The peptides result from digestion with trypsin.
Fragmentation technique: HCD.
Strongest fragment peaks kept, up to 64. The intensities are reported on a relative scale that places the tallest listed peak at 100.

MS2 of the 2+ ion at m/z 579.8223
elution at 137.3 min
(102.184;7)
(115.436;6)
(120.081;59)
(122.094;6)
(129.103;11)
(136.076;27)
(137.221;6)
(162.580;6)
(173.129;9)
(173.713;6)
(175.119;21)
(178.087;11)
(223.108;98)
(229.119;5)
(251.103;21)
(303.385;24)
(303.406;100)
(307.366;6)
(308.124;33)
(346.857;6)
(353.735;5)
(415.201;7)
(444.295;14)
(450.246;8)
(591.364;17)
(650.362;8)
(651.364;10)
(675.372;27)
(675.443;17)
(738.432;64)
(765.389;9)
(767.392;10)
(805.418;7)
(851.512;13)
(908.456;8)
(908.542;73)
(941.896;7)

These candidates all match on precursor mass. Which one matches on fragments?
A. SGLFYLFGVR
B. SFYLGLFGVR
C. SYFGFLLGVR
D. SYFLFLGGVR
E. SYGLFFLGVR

E, peptide SYGLFFLGVR. Matching b and y ions: 2 for A, 2 for B, 4 for C, 3 for D and 8 for E.

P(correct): 99%
Annotated peaks:
- 175.119: y(1)
- 444.295: y(4)
- 591.364: y(5)
- 738.432: y(6)
- 851.512: y(7)
- 908.542: y(8)
- 251.103: b(2)
- 308.124: b(3)
- 223.108: a(2)
- 120.081: F immonium
- 136.076: Y immonium